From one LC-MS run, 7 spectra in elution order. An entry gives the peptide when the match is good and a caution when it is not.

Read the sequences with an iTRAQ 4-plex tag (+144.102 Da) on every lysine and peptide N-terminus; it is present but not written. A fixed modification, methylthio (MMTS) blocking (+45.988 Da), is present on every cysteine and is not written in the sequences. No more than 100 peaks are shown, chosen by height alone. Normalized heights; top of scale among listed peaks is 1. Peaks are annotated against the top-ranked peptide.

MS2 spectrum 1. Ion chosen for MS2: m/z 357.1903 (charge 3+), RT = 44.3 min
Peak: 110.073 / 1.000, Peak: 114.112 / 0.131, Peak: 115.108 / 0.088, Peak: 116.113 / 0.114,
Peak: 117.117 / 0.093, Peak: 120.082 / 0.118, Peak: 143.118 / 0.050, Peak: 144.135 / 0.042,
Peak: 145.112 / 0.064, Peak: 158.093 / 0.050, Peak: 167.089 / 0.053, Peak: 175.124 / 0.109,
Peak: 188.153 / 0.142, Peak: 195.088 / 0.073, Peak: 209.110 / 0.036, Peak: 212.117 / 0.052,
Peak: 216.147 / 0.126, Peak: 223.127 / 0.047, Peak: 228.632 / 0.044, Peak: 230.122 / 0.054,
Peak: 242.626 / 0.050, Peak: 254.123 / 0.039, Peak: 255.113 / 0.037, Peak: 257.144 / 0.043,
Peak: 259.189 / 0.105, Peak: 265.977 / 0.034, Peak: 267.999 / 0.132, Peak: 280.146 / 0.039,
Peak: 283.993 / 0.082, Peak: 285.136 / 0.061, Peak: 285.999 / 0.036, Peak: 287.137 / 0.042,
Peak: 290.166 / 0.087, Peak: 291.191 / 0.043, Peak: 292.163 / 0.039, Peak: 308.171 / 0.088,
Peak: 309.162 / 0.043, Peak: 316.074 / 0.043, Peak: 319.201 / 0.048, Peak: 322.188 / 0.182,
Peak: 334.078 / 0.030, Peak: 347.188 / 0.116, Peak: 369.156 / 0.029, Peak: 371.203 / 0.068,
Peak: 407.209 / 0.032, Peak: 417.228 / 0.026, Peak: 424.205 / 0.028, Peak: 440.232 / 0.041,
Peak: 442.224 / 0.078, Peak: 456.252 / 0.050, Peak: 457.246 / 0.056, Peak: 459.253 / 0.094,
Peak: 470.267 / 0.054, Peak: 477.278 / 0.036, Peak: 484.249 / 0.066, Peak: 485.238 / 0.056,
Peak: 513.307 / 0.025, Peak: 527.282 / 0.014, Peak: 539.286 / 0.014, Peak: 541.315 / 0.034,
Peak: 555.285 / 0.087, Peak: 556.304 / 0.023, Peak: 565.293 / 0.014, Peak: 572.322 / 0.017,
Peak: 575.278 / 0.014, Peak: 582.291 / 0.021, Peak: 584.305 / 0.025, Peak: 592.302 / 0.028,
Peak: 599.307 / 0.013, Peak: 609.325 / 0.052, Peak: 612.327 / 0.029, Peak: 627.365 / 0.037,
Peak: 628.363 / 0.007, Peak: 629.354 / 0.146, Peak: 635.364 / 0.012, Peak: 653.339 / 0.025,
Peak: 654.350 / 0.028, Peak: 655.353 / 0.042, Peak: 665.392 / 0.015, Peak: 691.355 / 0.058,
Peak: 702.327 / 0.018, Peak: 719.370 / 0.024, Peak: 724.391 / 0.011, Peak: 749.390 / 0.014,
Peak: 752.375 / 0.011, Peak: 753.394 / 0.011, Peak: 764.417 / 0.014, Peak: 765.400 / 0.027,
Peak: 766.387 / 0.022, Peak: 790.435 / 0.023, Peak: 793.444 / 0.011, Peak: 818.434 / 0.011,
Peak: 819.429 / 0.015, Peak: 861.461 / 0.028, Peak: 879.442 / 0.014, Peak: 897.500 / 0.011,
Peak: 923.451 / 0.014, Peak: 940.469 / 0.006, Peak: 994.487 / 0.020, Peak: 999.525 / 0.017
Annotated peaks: no assignments
Best hit: unassigned

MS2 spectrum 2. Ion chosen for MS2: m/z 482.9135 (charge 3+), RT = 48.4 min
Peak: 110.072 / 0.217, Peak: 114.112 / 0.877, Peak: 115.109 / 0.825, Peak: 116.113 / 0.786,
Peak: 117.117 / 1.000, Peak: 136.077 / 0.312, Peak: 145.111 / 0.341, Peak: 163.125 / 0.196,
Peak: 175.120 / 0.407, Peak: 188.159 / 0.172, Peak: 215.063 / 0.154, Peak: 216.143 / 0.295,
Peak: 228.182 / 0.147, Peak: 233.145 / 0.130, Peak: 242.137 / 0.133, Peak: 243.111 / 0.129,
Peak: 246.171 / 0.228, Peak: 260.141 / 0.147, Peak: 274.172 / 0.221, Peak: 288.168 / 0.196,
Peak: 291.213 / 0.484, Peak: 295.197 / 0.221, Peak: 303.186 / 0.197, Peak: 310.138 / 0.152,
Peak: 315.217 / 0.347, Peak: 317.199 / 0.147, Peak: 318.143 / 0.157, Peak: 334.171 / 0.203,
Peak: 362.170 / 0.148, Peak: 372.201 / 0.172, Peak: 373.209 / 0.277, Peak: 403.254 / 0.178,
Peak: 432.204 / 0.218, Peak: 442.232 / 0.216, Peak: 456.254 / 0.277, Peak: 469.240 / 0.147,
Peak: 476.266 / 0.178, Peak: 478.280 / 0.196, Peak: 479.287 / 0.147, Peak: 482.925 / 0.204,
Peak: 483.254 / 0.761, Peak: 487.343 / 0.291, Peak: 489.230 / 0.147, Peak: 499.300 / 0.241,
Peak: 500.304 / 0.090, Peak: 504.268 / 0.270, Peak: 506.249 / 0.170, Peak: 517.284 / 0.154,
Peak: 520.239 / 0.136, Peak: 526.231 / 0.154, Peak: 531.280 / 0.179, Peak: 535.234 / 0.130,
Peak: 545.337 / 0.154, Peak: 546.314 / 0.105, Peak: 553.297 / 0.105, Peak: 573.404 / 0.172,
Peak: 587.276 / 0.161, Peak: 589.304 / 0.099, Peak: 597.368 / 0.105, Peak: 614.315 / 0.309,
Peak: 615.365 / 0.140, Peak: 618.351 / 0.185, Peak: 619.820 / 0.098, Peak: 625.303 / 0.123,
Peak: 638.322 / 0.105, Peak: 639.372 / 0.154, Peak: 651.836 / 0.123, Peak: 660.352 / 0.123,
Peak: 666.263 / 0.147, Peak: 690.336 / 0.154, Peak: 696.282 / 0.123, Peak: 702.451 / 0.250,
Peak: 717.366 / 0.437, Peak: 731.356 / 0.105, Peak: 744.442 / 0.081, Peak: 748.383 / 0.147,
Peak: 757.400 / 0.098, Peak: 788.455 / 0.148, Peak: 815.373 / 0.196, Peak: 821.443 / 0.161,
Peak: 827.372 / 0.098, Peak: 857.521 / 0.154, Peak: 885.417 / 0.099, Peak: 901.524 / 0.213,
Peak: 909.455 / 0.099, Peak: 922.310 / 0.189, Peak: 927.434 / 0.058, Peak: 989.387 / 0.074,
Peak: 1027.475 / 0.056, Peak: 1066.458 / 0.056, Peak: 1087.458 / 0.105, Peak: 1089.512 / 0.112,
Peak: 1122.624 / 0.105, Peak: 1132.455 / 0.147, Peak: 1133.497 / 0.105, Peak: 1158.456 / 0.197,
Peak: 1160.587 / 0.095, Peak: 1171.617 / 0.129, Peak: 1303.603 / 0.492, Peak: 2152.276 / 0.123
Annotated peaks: no assignments
Best hit: no reliable match

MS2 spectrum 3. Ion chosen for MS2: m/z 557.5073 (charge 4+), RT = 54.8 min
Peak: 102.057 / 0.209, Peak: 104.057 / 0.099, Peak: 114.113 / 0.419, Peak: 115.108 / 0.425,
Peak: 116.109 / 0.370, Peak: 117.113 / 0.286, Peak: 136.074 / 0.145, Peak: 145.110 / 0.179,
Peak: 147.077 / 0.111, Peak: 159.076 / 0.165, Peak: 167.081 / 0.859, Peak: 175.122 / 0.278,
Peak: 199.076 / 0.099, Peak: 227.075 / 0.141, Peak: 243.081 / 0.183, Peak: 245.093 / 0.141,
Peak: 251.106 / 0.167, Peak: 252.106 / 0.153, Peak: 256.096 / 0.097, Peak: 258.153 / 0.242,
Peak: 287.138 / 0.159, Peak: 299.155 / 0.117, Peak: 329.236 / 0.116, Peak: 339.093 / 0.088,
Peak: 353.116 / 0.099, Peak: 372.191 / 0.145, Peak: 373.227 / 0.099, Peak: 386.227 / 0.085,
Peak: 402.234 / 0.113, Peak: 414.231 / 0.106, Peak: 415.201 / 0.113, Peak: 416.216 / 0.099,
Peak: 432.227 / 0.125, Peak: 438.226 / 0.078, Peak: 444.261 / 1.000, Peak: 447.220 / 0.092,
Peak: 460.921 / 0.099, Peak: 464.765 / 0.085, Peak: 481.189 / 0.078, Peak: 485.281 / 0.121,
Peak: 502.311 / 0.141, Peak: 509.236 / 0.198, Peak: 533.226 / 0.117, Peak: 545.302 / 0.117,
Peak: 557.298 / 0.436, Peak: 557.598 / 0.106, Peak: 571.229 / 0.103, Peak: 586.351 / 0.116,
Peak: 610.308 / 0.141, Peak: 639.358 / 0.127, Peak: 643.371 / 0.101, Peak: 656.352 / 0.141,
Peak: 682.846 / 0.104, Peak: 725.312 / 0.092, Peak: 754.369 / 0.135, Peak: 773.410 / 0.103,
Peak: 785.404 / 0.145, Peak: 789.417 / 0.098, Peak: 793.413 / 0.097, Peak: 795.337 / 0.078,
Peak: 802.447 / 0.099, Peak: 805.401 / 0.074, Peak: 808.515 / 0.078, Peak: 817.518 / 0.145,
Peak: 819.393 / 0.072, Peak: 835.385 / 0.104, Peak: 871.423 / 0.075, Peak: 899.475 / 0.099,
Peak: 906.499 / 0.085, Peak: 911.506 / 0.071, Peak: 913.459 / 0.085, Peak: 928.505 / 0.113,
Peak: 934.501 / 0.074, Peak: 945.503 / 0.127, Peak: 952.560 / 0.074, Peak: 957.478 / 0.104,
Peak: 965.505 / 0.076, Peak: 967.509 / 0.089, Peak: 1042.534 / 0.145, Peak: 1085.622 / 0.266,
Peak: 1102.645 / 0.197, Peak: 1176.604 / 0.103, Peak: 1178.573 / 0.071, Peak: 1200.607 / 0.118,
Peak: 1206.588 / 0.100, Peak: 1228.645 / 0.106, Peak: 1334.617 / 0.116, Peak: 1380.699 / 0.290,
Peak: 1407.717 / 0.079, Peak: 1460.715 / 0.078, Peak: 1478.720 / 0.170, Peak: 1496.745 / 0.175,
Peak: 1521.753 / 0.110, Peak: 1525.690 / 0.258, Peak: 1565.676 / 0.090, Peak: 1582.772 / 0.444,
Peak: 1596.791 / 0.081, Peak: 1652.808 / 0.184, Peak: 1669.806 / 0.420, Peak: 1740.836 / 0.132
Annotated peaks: no assignments
Best hit: no confident match

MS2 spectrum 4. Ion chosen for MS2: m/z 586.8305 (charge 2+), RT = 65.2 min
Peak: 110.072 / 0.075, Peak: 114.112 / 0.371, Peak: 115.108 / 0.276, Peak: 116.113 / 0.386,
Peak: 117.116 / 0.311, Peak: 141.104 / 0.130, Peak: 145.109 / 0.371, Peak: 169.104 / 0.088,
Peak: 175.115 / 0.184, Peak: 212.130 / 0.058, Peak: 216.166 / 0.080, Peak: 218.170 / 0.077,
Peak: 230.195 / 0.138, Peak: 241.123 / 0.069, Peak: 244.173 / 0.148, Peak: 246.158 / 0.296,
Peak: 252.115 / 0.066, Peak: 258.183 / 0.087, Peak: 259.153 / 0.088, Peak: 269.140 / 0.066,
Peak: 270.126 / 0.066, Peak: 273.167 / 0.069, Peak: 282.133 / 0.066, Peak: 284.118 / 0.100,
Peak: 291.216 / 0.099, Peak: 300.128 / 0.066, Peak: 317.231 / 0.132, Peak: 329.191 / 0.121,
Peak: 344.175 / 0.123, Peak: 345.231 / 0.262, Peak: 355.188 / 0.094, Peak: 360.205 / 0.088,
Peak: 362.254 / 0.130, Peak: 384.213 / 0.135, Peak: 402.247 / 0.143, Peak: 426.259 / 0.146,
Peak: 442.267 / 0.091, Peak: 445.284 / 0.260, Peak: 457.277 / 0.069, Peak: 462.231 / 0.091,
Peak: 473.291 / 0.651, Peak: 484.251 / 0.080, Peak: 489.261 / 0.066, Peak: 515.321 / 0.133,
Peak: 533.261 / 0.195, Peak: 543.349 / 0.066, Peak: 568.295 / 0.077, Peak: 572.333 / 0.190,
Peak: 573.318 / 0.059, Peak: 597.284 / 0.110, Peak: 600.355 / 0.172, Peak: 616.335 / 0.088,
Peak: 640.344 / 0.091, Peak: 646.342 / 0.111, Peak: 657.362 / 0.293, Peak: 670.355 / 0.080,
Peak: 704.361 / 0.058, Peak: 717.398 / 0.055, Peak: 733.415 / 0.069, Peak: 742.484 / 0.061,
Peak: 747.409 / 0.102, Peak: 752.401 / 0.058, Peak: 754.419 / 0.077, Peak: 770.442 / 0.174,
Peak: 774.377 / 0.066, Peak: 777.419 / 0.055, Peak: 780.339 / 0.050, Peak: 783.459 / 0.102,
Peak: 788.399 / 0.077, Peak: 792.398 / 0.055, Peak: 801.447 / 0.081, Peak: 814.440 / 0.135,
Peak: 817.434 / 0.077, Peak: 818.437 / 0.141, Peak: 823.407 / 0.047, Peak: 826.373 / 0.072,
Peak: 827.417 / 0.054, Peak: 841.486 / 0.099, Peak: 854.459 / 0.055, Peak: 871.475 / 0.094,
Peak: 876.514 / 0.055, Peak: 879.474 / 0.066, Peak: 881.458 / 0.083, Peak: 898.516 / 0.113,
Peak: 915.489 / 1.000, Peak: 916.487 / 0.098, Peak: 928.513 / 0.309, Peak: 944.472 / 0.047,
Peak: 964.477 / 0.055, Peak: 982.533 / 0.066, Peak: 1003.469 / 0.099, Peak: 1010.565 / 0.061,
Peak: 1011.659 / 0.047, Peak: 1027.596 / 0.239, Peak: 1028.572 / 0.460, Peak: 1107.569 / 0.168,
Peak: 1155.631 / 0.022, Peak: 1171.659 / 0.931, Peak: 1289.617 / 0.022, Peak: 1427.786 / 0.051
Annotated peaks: 246.158 y2, 462.231 y4, 533.261 y5, 646.342 y6, 747.409 y7, 818.437 y8, 915.489 y9, 230.195 a1, 145.109 intact tag, 114.112 reporter ion, 115.108 reporter ion, 116.113 reporter ion, 117.116 reporter ion, 916.487 y9 M+1
Best hit: LPATIASEAR (prob. 95%)

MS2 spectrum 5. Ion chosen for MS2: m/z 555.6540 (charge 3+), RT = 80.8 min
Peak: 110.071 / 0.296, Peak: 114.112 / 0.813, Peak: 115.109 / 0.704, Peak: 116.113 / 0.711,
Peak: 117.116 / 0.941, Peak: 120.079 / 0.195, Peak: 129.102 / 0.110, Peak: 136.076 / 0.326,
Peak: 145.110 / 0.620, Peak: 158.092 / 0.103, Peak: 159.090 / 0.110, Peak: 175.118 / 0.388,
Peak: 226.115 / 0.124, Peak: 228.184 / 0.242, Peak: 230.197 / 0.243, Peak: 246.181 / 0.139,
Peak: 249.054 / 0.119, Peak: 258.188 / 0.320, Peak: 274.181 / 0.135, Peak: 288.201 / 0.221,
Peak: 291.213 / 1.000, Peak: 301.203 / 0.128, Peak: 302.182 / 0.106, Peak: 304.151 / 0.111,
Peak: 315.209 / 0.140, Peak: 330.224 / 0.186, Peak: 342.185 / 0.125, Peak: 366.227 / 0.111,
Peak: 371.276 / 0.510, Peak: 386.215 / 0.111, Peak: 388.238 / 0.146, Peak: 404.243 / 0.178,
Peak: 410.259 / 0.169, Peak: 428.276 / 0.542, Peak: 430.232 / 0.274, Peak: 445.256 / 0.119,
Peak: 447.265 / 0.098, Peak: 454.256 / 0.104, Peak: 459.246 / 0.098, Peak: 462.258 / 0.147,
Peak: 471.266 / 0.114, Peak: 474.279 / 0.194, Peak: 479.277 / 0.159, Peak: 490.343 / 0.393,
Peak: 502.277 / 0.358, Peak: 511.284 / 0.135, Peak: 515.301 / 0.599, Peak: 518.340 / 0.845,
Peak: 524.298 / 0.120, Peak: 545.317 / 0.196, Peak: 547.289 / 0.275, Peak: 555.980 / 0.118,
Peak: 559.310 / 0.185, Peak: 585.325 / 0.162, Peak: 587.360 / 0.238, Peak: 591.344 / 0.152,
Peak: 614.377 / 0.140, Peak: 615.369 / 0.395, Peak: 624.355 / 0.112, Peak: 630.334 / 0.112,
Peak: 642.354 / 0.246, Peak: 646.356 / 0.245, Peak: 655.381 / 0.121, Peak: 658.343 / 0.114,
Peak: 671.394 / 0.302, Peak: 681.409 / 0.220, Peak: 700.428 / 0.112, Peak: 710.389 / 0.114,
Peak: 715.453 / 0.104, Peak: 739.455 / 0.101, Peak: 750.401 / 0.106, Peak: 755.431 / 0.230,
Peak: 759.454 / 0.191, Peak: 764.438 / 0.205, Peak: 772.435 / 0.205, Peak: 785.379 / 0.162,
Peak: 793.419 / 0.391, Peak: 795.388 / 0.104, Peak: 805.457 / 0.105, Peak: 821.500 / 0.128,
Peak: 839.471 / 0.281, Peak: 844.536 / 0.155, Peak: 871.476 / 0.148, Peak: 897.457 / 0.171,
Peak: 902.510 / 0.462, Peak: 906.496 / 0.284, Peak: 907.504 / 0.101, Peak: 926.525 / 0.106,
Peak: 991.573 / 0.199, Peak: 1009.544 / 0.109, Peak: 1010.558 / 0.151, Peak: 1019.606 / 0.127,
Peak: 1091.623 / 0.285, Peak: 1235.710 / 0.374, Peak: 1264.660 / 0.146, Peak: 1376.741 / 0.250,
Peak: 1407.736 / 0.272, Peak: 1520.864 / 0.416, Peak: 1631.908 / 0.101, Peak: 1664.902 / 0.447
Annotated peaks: 175.118 y1, 547.289 y5, 646.356 y6, 793.419 y7, 906.496 y8, 1235.710 y10, 1407.736 y12, 258.188 b1, 315.209 b2, 430.232 b3, 759.454 b5, 1019.606 b7, 681.409 b11(2+), 158.092 y1-NH3, 230.197 a1, 120.079 Imm-F, 145.110 intact tag, 114.112 reporter ion, 115.109 reporter ion, 116.113 reporter ion, 117.116 reporter ion, 907.504 y8 M+1
Best hit: IGDGKIFVGSVER (prob. 70%); IGDGKIFVSAVDR (prob. 30%)
Another sequence also explains some of the peaks.

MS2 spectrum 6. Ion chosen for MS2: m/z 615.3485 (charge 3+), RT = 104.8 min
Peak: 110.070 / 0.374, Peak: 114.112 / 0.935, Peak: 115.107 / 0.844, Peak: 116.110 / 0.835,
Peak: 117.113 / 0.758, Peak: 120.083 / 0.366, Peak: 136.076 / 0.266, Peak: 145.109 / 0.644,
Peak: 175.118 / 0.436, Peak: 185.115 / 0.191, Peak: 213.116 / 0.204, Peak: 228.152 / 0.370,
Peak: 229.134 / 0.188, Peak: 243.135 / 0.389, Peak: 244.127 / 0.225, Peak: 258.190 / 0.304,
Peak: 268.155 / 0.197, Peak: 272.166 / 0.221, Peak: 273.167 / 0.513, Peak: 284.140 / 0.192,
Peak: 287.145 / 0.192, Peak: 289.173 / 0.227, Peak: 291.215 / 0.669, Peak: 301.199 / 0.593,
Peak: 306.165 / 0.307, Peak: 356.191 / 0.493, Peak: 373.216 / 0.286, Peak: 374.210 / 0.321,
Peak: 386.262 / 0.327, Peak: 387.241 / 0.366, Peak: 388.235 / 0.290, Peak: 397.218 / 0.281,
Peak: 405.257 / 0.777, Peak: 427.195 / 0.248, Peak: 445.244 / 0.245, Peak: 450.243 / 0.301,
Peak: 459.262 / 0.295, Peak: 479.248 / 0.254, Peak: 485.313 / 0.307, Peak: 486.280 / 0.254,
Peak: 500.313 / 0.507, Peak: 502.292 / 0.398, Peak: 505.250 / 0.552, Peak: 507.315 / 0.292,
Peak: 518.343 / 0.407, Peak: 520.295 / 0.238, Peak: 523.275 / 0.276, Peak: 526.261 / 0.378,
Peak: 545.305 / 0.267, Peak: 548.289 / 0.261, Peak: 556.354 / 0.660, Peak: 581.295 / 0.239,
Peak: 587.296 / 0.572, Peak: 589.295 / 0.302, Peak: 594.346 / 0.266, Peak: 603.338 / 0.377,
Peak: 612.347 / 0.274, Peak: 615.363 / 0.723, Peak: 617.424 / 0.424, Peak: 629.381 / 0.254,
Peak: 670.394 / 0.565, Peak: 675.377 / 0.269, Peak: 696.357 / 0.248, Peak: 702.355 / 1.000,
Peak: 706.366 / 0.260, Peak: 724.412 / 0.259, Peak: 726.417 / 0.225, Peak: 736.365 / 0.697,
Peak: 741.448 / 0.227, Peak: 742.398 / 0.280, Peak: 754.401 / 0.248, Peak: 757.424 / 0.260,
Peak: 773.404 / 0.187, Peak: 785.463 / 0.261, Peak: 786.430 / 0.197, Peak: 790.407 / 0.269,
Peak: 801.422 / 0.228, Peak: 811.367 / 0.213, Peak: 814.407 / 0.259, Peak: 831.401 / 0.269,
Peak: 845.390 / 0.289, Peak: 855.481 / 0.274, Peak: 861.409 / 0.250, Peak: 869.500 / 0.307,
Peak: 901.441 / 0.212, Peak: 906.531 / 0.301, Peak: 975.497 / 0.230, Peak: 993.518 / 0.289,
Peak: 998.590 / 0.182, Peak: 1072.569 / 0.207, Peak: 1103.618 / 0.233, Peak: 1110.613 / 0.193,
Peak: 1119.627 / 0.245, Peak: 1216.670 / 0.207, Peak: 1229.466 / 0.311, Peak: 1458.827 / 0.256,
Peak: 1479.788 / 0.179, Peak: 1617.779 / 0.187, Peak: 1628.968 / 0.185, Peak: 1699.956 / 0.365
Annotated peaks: 175.118 y1, 306.165 y2, 548.289 y4, 702.355 y6, 831.401 y7, 1103.618 y8, 1216.670 y9, 258.190 b1, 387.241 b2, 500.313 b3, 741.448 b5, 587.296 y5-H2O, 145.109 intact tag, 114.112 reporter ion, 115.107 reporter ion, 116.110 reporter ion, 117.113 reporter ion
Best hit: IEIQIKEPGLEMR (prob. 90%)
Probably co-isolated: QIVANAGGEGSVVLNK/3 at m/z 615.35, with 291.215 y1, 405.257 y2, 518.343 y3, 556.354 b4, 670.394 b5, 855.481 b8

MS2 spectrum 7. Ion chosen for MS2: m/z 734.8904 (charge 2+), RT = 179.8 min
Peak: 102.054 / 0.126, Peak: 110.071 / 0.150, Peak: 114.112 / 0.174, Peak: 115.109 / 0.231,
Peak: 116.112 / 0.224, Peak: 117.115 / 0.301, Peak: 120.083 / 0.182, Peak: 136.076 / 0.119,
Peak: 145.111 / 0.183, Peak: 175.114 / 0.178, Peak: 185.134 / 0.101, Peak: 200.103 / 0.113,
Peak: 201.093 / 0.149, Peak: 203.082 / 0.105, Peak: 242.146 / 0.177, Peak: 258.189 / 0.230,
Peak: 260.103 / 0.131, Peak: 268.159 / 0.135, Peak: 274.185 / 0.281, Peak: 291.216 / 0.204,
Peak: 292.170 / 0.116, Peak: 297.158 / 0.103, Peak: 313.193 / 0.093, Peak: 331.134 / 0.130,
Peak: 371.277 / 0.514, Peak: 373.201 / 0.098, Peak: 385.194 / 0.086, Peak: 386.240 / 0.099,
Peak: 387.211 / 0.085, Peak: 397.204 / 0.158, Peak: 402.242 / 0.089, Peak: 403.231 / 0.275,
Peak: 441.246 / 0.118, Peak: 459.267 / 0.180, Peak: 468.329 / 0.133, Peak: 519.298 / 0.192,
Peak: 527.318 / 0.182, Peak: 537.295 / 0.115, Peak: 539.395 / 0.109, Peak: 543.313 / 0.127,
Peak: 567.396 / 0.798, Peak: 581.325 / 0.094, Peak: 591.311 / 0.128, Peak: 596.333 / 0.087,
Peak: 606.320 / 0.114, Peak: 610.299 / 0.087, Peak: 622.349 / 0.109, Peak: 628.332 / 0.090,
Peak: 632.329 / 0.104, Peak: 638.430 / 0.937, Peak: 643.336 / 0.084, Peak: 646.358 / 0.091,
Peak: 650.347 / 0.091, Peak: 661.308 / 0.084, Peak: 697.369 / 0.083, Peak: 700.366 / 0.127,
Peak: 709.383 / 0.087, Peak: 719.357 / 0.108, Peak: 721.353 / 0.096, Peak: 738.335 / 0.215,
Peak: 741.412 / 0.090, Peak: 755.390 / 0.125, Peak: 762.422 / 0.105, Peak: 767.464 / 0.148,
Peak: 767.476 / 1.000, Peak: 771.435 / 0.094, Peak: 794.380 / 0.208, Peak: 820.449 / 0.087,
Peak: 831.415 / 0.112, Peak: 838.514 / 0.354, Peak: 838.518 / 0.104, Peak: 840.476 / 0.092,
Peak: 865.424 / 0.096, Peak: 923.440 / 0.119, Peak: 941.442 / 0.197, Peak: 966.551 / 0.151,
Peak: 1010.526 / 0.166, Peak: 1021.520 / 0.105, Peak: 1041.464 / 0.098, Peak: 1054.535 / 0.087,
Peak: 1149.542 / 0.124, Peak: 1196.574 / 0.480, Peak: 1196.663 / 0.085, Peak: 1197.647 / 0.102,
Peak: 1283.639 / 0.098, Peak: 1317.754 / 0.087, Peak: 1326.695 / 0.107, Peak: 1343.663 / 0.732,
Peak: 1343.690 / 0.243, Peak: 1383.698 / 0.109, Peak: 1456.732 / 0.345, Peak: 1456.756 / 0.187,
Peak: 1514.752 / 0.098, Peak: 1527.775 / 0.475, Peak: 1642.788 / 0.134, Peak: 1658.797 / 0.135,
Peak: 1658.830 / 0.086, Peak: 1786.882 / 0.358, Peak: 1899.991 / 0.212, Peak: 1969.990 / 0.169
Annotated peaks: no assignments
Best hit: unknown

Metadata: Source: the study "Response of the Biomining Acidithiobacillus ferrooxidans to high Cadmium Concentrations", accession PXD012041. Material from Acidithiobacillus ferrooxidans ATCC 53993 was analysed. The study asks how the biomining acidophile Acidithiobacillus ferrooxidans ATCC 53993 copes with high cadmium concentrations. Cells grown without cadmium, cells adapted to 100 mM CdSO4 and cells given a 60 min shock in 75 mM CdSO4 were compared by iTRAQ 4-plex quantitative proteomics. The three labelled samples were pooled into one mix, which was injected three times as technical replicates. The sample: strain: ATCC 53993; material: cells; itraq mix: control (114), adapted to 100 mM CdSO4 (115), 60 min shock in 75 mM CdSO4 (116). The protease used was trypsin. The instrument was TripleTOF 5600.